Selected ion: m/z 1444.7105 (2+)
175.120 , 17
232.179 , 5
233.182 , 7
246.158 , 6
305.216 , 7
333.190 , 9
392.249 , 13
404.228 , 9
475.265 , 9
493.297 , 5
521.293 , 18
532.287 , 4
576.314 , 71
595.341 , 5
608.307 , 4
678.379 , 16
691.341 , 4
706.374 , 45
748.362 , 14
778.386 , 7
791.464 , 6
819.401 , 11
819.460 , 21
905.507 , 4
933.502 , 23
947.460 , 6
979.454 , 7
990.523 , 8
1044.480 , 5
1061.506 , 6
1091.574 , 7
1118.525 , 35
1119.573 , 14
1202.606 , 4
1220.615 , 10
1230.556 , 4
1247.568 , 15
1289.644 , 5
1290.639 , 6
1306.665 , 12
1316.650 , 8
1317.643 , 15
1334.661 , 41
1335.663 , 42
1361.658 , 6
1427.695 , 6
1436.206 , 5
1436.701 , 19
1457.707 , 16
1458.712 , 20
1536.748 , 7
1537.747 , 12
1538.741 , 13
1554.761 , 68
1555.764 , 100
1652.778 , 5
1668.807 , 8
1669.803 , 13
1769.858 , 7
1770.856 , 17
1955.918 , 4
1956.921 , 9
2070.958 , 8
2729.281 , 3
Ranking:
1. [TMTpro]-SEGQLNGETNPPIEGNQAGDTAASAR	99%
Intensity explained: 87%
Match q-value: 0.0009
Taxon: Mus musculus
Precursor neutral mass: 2887.406 Da
Identified fragments: 1555.764 (y16 isotope), 576.314 (y6), 1554.761 (y16), 706.374 (b4), 1335.663 (b10 isotope), 1334.661 (b10), 1118.525 (y12), 933.502 (b6), 819.460 (b5), 1458.712 (y15 isotope), 521.293 (b2), 175.120 (y1), 1457.707 (y15), 678.379 (a4), 1247.568 (y13), 1317.643 (b10-NH3), 748.362 (y8), 1119.573 (b8), 392.249 (b1), 1538.741 (y16-NH3 isotope), 1669.803 (y17 isotope), 1537.747 (y16-NH3), 1306.665 (a10), 819.401 (y9), 1220.615 (b9), 404.228 (y4), 333.190 (y3), 475.265 (y5), 1316.650 (b10-H2O), 990.523 (b7), 1668.807 (y17), 305.216 (tag ion), 1091.574 (a8), 1536.748 (y16-H2O), 1769.858 (y18), 947.460 (y10), 791.464 (a5), 246.158 (y2), 1061.506 (y11), 1436.206 (prec-NH3^2), 1044.480 (y11-NH3), 493.297 (a2), 1202.606 (b9-H2O), 691.341 (y7), 1955.918 (y20), 608.307 (internal PPIEGN), 905.507 (a6)

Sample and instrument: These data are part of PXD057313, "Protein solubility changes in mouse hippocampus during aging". The analysed material came from Mus musculus. The sample: run type: fraction series; material: hippocampus; fraction: 12. Proteolysis was carried out with trypsin. Fragmentation: HCD; instrument: Orbitrap Exploris 480.